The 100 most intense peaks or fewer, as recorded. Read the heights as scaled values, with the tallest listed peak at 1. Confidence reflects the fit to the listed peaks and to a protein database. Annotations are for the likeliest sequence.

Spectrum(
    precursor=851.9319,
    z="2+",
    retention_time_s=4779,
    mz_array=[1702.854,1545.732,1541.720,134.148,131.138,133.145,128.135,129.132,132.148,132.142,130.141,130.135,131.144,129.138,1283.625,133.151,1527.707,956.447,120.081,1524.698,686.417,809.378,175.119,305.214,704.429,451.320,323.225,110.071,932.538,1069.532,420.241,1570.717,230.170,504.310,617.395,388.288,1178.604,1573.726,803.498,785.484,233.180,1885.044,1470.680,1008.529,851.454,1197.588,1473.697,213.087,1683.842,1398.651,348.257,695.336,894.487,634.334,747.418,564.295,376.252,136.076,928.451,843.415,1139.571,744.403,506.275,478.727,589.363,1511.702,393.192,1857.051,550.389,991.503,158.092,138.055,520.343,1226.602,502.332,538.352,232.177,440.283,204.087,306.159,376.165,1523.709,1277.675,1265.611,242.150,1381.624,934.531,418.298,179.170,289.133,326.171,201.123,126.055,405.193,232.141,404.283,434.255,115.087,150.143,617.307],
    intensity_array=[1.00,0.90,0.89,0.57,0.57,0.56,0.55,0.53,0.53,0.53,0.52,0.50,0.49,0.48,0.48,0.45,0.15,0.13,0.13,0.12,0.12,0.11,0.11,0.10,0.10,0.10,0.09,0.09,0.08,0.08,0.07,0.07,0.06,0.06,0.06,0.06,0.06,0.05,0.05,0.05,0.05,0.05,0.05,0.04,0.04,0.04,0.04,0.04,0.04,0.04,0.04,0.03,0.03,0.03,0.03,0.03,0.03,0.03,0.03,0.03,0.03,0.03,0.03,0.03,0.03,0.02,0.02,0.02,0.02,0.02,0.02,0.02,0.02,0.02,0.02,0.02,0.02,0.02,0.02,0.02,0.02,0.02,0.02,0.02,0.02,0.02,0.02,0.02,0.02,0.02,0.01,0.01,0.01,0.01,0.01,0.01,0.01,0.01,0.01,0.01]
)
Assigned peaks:
ion	m/z
y1	175.119
y2	306.159
y3	393.192
y4	506.275
y5	634.334
y6	747.418
y7	894.487
y8	1008.529
y9	1139.571
y10	1226.602
y11	1283.625
b1	420.241
b3	564.295
b4	695.336
b5	809.378
b6	956.447
b7	1069.532
b8	1197.588
y1-17	158.092
y2-17	289.133
y3-17	376.165
y5-17	617.307
y8-17	991.503
y11-18	1265.611
a6	928.451
parent-17(2+)	843.415
parent	1702.854
Imm-F	120.081
whole tag	305.214
reporter ion	128.135
reporter ion	129.132
reporter ion	129.138
reporter ion	130.135
reporter ion	130.141
reporter ion	131.138
reporter ion	131.144
reporter ion	132.142
reporter ion	132.148
reporter ion	133.145
reporter ion	133.151
reporter ion	134.148
Possible peptides:
1. [TMTpro]-DGSMNFIQLSMR (prob. 99%)
Modifications: a TMTpro tag on the N-terminus; Formula: C66[13C]7H120N18[15N]2O22S2; Calculated monoisotopic mass: 1701.8503 Da; Intensity explained: 69%; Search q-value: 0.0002; Protein match: Vacuolar protein sorting 13 homolog A (Vps13a, A0A8I5ZVN0); Protein positions: 869-880; Organism: Rattus norvegicus; Measured neutral mass: 1701.849 Da

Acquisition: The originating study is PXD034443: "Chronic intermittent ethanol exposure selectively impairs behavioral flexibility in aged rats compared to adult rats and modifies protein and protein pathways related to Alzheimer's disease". Taxonomy: Rattus norvegicus. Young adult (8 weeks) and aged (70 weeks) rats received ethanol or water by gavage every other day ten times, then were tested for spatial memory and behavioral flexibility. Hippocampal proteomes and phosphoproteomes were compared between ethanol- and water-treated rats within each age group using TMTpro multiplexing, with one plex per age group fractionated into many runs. Experimental condition: material: hippocampus; time: aged (70 weeks old at start); tmt mix: ethanol gavage and water gavage rats; fraction: 8. Peptides were produced with trypsin as the protease. Acquisition was done on Q Exactive HF.